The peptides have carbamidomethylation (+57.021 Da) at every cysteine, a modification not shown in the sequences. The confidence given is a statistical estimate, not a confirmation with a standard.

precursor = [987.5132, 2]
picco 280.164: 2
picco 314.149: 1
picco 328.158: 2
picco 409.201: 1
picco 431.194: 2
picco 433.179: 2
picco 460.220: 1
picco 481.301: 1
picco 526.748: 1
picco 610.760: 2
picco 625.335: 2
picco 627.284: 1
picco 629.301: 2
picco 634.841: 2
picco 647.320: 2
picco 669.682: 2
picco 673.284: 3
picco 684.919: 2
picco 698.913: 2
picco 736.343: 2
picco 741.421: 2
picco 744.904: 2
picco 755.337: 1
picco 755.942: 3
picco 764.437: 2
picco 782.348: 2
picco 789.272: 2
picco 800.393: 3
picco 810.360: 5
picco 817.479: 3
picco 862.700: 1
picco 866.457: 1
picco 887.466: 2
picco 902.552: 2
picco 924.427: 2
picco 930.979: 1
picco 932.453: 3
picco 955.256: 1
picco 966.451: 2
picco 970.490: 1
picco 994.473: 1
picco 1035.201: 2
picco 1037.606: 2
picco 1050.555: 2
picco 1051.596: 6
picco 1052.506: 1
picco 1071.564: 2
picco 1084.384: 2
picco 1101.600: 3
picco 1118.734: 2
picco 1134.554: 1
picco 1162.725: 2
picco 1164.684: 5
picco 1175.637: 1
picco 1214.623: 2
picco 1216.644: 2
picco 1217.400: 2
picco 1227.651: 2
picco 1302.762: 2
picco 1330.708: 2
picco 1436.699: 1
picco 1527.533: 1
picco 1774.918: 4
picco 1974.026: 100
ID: LSGGGDWHIAYVLLYGPR
Reliability: 0.90
Mods: none
Elemental formula: C93H136N24O24
Monoisotopic mass: 1973.0159 Da
Precursor mass error: -2.1 ppm
Matched intensity: 56%
Cleavages seen: 7 of 17
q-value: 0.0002
From protein: Ubiquitin carboxyl-terminal hydrolase 14 (USP14, P54578)
Stretches of unproven order: G3-W7, V12-R18
Assignments: 1974.026 -> precursor, 1051.596 -> y(9), 810.360 -> b(8), 1164.684 -> y(10), 673.284 -> b(7), 817.479 -> y(7), 887.466 -> y(16)^2+, 930.979 -> y(17)^2+, 994.473 -> b(10)

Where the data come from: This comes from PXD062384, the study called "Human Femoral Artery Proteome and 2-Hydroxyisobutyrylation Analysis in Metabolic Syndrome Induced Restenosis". The sample originates from Homo sapiens. Digest: trypsin. The peptides were measured on timsTOF Pro. The peak lists were processed by MaxQuant, which moves fragments of known charge to their 1+ m/z.